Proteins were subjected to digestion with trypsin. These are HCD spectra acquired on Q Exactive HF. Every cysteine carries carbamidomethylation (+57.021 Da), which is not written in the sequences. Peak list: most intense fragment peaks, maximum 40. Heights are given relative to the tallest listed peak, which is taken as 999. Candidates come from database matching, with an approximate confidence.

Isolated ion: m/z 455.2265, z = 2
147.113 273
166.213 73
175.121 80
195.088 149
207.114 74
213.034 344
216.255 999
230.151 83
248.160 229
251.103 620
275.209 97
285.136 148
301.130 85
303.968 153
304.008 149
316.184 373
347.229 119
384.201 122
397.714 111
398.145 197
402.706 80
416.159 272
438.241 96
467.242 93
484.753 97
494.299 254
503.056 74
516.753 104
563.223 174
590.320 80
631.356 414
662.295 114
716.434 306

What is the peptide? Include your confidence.
DYHFVTK - confident, 99%

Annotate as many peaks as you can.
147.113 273 y1
166.213 73 ?
175.121 80 ?
195.088 149 ?
207.114 74 ?
213.034 344 ?
216.255 999 ?
230.151 83 y2-H2O
248.160 229 y2
251.103 620 a2
275.209 97 ?
285.136 148 internal-HF
301.130 85 internal-YH
303.968 153 ?
304.008 149 ?
316.184 373 y5(2+)
347.229 119 y3
384.201 122 internal-HFV
397.714 111 y6(2+)
398.145 197 b3-H2O
402.706 80 ?
416.159 272 b3
438.241 96 ?
467.242 93 ?
484.753 97 ?
494.299 254 y4
503.056 74 ?
516.753 104 ?
563.223 174 b4
590.320 80 ?
631.356 414 y5
662.295 114 b5
716.434 306 ?

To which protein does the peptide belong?
Guanylate kinase (guk1b, A0AB32U008), residues 78 to 84.

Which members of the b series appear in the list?
b3, b4 and b5.

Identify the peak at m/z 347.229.
You are looking at y3 at m/z 347.229, which corresponds to the last 3 residues (VTK), charge 1+.

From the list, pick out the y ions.
y1, y2, y3, y4, y5 and y6.